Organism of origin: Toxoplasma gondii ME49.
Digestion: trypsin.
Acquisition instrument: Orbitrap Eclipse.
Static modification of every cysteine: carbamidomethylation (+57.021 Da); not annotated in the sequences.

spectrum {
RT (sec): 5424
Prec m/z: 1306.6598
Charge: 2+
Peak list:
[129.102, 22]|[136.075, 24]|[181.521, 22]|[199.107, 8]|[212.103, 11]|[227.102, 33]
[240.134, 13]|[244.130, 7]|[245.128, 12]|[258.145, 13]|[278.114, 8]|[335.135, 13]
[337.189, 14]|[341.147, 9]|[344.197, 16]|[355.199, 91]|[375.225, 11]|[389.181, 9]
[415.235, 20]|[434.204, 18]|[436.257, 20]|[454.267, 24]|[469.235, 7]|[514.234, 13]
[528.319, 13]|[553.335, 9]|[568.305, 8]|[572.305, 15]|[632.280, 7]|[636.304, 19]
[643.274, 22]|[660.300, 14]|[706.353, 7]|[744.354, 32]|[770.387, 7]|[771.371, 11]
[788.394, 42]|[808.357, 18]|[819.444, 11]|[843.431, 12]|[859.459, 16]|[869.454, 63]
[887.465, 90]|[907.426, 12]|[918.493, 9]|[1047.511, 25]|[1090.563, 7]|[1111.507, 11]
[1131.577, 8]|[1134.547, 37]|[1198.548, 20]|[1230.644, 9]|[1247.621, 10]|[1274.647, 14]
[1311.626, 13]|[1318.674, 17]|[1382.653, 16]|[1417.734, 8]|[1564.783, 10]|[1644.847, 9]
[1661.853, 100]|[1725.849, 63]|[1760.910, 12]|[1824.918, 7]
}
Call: VGYNPEKVPFVAISGFVGDNM[Oxidation]VEK, very strong, 99%
Mods: oxidation on M21
Explained intensity: 82%
Bonds covered: 13 of 23
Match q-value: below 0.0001
From protein: Elongation factor 1-alpha (TGME49_286420, A0A125YKL3)
Protein's organism: Toxoplasma gondii
Precursor neutral mass: 2611.305 Da
Peak assignments: 129.102 is a2, 136.075 is imm Y, 199.107 is internal PE-28, 212.103 is internal NP, 227.102 is internal PE, 245.128 is internal PF, 258.145 is y2-18, 278.114 is internal YN, 335.135 is internal GYN, 337.189 is internal PEK-18, 341.147 is internal NPE, 344.197 is internal VPF, 355.199 is internal PEK, 375.225 is y3, 415.235 is internal PFVA, 434.204 is b4, 454.267 is internal PEKV, 514.234 is b5-17, 528.319 is internal PFVAI, 572.305 is y5-64, 636.304 is y5, 643.274 is b6-17, 660.300 is b6, 744.354 is y7-64, 770.387 is b7-18, 771.371 is b7-17, 788.394 is b7, 808.357 is y7, 869.454 is b8-18, 887.465 is b8, 907.426 is y8, 1047.511 is y10-64, 1111.507 is y10, 1131.577 is b10, 1134.547 is y11-64, 1198.548 is y11, 1230.644 is b11, 1247.621 is y12-64, 1311.626 is y12, 1382.653 is y13, 1417.734 is y14-64, 1661.853 is y16-64, 1725.849 is y16, 1824.918 is y17